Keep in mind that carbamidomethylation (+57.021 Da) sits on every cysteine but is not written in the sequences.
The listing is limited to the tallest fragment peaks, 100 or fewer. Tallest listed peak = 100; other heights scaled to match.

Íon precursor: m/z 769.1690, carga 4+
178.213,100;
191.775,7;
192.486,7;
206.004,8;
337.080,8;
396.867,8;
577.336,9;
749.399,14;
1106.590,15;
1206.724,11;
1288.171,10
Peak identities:
  749.399 y6
  1106.590 y9 +PFI
Plausible peptides:
1. LPFK[+114.0429]ATTPVIM[+15.9949]VGPGTGVAPFIGFIQER: uncertain, 60%
Measured neutral mass: 3072.647 Da

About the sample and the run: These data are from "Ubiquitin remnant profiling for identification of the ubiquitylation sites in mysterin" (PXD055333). Material from Homo sapiens was analysed. Sample conditions: strain: HEK293T; material: cells; extract: K-ε-GG ubiquitin remnant peptide enrichment. Protease used: trypsin. Fragmentation was carried out by HCD, with Orbitrap Fusion Lumos as the instrument.